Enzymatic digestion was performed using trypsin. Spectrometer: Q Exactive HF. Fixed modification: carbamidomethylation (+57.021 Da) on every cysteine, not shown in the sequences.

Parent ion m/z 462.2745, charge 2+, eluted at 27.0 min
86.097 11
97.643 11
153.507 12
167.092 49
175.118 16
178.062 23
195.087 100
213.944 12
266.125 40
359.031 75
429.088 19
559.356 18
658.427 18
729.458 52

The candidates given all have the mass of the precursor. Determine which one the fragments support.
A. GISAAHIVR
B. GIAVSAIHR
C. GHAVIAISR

Answer: C (GHAVIAISR). The b and y ions that match come to 1 for A, 1 for B and 6 for C.

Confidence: 99%
Marked peaks: 86.097 immonium L/I | 167.092 a2 | 175.118 y1 | 195.087 b2 | 266.125 b3 | 559.356 y5 | 658.427 y6 | 729.458 y7